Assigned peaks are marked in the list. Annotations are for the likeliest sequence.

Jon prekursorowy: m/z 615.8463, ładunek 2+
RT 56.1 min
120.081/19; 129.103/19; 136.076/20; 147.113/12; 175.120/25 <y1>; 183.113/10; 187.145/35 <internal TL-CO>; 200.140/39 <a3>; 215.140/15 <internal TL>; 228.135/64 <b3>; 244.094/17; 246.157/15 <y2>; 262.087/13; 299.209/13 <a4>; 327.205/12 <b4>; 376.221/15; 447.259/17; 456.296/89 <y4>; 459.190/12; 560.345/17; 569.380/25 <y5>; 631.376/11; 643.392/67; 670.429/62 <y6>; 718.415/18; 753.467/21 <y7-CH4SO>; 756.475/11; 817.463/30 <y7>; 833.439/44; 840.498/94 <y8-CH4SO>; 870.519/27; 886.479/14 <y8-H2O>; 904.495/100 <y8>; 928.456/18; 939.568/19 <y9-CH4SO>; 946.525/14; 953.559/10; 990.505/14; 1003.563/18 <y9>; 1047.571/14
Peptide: GGIVSM(ox)TLPIAR, 99%
Modified residues: oxidation on M6
Formula: C53H95N15O16S
Explained intensity: 62%
Protein: 3-hydroxyacyl-CoA dehydrogenase type-2 (HSD17B10, A0A8D1WB63)
Position in protein: 205-216
Protein's organism: Sus scrofa

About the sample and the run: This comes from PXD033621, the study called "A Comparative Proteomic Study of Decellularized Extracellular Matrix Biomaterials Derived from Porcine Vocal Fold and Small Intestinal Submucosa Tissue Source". The sample is from Sus scrofa. Proteolysis was carried out with trypsin. The peptides were measured on Orbitrap Fusion.